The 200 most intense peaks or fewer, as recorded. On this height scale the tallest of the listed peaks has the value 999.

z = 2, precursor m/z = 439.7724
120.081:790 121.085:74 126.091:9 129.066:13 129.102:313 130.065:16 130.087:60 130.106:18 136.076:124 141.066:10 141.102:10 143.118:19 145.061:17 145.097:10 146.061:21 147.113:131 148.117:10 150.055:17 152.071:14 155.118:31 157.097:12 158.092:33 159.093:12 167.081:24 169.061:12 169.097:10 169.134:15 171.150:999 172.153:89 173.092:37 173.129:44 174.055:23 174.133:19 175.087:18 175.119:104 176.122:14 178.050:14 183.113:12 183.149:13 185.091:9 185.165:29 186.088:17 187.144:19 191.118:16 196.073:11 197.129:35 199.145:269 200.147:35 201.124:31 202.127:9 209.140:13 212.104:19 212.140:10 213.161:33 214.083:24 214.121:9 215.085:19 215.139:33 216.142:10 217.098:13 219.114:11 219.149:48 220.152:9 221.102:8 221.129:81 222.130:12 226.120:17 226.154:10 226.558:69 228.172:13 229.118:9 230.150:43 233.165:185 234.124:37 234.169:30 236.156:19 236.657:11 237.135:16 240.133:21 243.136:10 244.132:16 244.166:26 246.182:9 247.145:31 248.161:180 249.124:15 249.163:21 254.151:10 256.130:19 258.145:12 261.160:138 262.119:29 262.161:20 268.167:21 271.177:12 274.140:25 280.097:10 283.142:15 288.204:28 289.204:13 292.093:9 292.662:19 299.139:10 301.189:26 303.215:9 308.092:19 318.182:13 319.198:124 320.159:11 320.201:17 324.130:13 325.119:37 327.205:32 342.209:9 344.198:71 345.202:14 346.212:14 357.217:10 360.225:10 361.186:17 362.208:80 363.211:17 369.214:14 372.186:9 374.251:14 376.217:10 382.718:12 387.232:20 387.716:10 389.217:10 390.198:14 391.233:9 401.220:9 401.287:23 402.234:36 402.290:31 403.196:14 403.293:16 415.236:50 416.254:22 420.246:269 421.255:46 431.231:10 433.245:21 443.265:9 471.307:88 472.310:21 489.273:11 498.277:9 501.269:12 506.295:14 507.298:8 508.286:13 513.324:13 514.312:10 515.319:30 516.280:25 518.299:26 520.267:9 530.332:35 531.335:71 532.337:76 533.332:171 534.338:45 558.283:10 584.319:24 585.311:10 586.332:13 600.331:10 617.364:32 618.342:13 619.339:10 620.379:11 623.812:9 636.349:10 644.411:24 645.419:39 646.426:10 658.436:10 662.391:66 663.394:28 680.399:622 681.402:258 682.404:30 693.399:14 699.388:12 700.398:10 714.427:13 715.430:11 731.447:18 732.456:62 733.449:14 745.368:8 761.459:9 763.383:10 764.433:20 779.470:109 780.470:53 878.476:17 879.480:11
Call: VVFLTATK (confidence 0.99)
PTMs: none
Calculated monoisotopic mass: 877.5273 Da
Error: +3.3 ppm
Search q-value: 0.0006
Protein match: P-loop-containing kinase (Ferpe_1470, H9UDE6)
Species: Fervidobacterium pennivorans
Observed mass: 877.530 Da
Fragment matches: {"171.150": "a2", "120.081": "immonium F", "680.399": "y6", "129.102": "y1-H2O", "199.145": "b2", "420.246": "y4", "681.402": "y6 isotope", "233.165": "FL-CO internal", "248.161": "y2", "533.332": "y5", "261.160": "FL internal", "147.113": "y1", "319.198": "y3", "779.470": "y7", "172.153": "a2 isotope", "362.208": "FLT internal", "121.085": "immonium F isotope", "344.198": "FLT-H2O internal", "662.391": "y6-H2O", "130.087": "y1-NH3", "780.470": "y7 isotope", "219.149": "VF-CO internal", "534.338": "y5 isotope", "230.150": "y2-H2O", "173.092": "TA internal", "402.234": "y4-H2O", "197.129": "LT-H2O internal", "200.147": "b2 isotope", "215.139": "LT internal", "247.145": "VF internal", "515.319": "y5-H2O", "682.404": "y6 2nd isotope", "234.169": "FL-CO internal isotope", "663.394": "y6-H2O isotope", "301.189": "y3-H2O", "274.140": "TAT internal", "433.245": "FLTA internal", "249.163": "y2 isotope", "262.161": "FL internal isotope", "187.144": "LT-CO internal", "256.130": "TAT-H2O internal", "130.106": "y1-H2O isotope", "320.201": "y3 isotope", "363.211": "FLT internal isotope", "345.202": "FLT-H2O internal isotope", "346.212": "b3", "714.427": "b7-H2O", "715.430": "b7-H2O isotope", "216.142": "LT internal isotope", "148.117": "y1 isotope", "145.097": "TA-CO internal", "761.459": "y7-H2O", "220.152": "VF-CO internal isotope"}

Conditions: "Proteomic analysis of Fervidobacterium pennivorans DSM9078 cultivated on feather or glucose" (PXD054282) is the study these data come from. Sample: Fervidobacterium pennivorans DSM 9078. Proteolytic enzyme: trypsin. Run on Orbitrap Exploris 480.